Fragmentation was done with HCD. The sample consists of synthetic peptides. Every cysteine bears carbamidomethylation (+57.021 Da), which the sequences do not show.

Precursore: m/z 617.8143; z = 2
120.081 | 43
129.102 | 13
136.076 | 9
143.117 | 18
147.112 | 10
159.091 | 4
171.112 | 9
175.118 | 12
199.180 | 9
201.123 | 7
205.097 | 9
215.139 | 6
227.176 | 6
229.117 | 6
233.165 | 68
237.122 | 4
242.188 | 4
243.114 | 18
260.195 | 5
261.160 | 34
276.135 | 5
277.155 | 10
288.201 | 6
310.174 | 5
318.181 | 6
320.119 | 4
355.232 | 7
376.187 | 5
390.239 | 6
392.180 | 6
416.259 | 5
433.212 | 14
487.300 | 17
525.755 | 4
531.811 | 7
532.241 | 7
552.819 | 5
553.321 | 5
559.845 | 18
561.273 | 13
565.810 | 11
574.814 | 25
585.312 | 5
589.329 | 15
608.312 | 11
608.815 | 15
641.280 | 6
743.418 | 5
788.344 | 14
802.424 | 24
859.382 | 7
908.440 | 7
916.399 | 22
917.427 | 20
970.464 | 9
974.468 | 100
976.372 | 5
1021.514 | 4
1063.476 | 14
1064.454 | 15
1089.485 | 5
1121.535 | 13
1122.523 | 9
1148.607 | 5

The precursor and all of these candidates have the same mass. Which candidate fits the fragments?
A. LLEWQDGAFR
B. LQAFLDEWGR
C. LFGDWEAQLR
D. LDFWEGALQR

Choice C, LFGDWEAQLR. Matches (b and y ions) = 4 for A, 3 for B, 11 for C and 7 for D.

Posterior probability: 99%
Fragment assignments: y1 (175.118), y2 (288.201), y3 (416.259), y4 (487.300), y6 (802.424), y8 (974.468), y9 (1121.535), y9^2 (561.273), b2 (261.160), b3 (318.181), b4 (433.212), a2 (233.165), p-H2O^2 (608.815), int(FG) (205.097), imm(F) (120.081), imm(W) (159.091)